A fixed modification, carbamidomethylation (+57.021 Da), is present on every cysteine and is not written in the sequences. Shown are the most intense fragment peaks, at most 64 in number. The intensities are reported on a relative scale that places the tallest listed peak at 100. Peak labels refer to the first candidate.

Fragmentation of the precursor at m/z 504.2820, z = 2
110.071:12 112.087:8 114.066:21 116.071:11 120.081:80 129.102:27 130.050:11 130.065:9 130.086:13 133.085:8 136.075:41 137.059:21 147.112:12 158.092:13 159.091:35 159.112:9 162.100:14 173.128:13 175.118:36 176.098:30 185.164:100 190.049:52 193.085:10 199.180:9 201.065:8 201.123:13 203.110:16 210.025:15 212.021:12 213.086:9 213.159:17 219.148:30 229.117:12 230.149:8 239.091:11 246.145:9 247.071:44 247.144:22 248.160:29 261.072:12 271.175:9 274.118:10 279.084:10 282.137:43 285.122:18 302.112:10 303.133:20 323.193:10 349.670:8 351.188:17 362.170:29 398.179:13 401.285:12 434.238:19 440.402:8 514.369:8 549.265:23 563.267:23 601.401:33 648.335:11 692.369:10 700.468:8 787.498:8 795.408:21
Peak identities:
| m/z | ion |
|---|---|
| 147.112 | y1 |
| 248.160 | y2 |
| 434.238 | y3 |
| 549.265 | y4 |
| 648.335 | y5 |
| 795.408 | y6 |
| 213.159 | b2 |
| 129.102 | y1-H2O |
| 130.086 | y1-NH3 |
| 230.149 | y2-H2O |
| 185.164 | a2 |
| 362.170 | internal-FVD |
| 120.081 | Imm-F |
| 159.091 | Imm-W |
Possible sequences:
1) IVFVDWTK (confidence 99%)
Chemical formula: C50H74N10O12
Theoretical neutral mass: 1006.5488 Da
Error: +0.7 ppm
Explained intensity: 34%
Bonds covered: 6 of 7
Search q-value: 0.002
Species: Rattus norvegicus
Specificity: one end was not made by the enzyme
Residues the ladder does not order: I1-V2

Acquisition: The biological source of the sample is Rattus norvegicus. Recorded for this sample: method: nanoLC-MS/MS, data-dependent acquisition, label-free. Proteins were subjected to digestion with trypsin.